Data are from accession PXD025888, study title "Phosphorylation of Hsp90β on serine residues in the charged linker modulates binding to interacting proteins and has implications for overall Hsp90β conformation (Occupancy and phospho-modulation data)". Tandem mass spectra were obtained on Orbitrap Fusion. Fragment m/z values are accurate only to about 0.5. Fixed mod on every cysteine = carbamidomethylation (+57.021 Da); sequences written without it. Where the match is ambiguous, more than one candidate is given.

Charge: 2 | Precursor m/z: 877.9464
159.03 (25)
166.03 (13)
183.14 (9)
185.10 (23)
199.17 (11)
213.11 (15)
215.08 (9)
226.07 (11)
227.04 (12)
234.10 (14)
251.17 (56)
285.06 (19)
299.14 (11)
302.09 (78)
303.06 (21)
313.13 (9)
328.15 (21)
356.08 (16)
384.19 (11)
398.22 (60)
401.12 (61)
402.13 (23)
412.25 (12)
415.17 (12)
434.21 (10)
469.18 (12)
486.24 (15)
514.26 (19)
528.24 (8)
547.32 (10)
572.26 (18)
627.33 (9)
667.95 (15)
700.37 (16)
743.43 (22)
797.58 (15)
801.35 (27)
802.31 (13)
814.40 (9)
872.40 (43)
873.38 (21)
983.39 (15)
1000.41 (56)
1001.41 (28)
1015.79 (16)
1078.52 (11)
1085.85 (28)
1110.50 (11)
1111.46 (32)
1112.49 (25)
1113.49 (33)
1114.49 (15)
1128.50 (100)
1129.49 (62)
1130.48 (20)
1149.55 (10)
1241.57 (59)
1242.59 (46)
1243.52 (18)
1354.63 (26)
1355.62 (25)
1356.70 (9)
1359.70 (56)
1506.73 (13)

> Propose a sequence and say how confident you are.
WDVLIQQATQCLNR[+10.0083] (prob. 99%)

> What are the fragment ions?
y1 185.10, b2-NH3 285.06, y2 299.14, b2 302.09, b3 401.12, b3 13C 402.13, y3 412.25, a4 486.24, b4 514.26, y4 572.26, b5 627.33, y5 700.37, y6 801.35, y6 13C 802.31, y7 872.40, y7 13C 873.38, y8-NH3 983.39, y8 1000.41, y8 13C 1001.41, y9-H2O 1110.50, y9-NH3 1111.46, y9-NH3 13C 1112.49, y9 1128.50, y9 13C 1129.49, y10 1241.57, y10 13C 1242.59, y11 1354.63, y11 13C 1355.62